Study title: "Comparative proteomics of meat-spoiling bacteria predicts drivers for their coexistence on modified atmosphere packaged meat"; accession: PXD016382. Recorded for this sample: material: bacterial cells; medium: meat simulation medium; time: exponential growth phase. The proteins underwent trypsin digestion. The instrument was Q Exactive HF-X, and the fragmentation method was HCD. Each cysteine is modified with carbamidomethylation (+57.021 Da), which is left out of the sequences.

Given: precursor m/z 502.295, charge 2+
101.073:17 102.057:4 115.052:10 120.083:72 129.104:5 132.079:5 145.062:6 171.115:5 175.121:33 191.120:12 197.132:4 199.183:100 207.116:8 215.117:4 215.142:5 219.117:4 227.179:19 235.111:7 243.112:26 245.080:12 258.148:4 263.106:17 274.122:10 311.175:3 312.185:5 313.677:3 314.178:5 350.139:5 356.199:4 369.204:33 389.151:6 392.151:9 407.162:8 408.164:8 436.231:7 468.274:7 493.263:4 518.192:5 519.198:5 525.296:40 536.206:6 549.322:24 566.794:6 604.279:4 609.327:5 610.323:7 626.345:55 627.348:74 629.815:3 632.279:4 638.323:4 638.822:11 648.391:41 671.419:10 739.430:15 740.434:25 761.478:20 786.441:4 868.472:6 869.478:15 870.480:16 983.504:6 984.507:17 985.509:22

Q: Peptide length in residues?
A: Number of residues: 9.

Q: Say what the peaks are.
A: y1 at 175.12, y4 at 549.32, y5 at 648.39, y6 at 761.48, b2 at 115.05, b3 at 243.11, b4 at 356.20, a3 at 215.12, Q immonium at 101.07, F immonium at 120.08

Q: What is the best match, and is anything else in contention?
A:
  GGQIVLNFR (very high)
Likely co-fragmented peptide: IIGSFDEITGVGHR, 3+, precursor 500.94. Ions: b2 at 227.18, y2 at 312.19, y3 at 369.20, y4 at 468.27, y5 at 525.30, y6 at 626.35, y7 at 739.43, y8 at 868.47, y9 at 983.50